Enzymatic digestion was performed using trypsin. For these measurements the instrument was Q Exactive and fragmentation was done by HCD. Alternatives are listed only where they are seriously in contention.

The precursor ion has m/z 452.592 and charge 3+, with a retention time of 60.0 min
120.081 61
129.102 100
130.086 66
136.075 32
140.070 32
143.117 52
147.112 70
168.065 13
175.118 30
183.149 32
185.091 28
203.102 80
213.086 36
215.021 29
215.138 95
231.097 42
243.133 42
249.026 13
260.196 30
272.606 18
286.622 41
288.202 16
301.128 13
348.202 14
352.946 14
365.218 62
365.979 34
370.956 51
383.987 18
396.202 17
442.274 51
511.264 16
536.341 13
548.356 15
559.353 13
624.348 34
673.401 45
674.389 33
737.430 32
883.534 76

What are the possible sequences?
LETEPLHYLIK
Probability correct: 99%

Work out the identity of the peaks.
129.102 [y1-H2O]; 130.086 [y1-NH3]; 136.075 [Y immonium]; 147.112 [y1]; 215.138 [a2]; 243.133 [b2]; 260.196 [y2]; 348.202 [PLH internal]; 442.274 [y7^2+]; 511.264 [PLHY internal]; 536.341 [y4]; 624.348 [PLHYL internal]; 673.401 [y5]; 737.430 [PLHYLI internal]; 883.534 [y7]

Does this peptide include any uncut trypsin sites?
Count: 0.

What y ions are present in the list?
y1, y2, y4, y5 and y7.

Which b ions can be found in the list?
b2.